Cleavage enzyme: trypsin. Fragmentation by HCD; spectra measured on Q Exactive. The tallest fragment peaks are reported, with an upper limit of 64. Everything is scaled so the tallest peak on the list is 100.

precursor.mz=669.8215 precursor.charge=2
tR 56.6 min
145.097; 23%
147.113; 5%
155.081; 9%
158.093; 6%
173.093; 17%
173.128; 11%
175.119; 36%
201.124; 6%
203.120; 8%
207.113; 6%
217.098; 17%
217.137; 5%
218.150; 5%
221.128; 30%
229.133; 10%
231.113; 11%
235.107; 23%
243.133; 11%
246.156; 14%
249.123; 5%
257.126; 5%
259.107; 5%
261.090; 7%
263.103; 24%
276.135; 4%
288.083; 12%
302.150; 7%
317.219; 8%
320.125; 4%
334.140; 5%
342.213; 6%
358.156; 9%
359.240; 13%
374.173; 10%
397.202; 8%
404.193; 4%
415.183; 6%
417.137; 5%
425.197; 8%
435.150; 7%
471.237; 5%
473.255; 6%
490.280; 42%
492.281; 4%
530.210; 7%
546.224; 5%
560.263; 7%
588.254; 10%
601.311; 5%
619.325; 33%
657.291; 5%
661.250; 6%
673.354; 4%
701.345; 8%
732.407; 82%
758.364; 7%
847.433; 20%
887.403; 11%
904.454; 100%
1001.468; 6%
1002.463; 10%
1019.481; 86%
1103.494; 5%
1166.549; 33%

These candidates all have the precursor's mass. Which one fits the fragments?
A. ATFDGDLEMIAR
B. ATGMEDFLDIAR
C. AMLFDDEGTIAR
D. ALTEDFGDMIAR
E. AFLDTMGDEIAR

A - ATFDGDLEMIAR.

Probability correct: 99%
Peak labels: 145.097 = a(2), 155.081 = b(2)-H2O, 158.093 = y(1)-NH3, 173.093 = b(2), 175.119 = y(1), 221.128 = int TF-CO, 231.113 = int TF-H2O, 235.107 = int FD-CO, 243.133 = int LE, 246.156 = y(2), 249.123 = int TF, 261.090 = int EM, 263.103 = int FD, 288.083 = int DGD, 302.150 = b(3)-H2O, 320.125 = int FDG, 342.213 = y(3)-NH3, 359.240 = y(3), 374.173 = int LEM, 415.183 = int GDLE, 435.150 = int FDGD, 473.255 = y(4)-NH3, 490.280 = y(4), 601.311 = y(5)-H2O, 619.325 = y(5), 732.407 = y(6), 847.433 = y(7), 904.454 = y(8), 1001.468 = y(9)-H2O, 1002.463 = y(9)-NH3, 1019.481 = y(9), 1166.549 = y(10)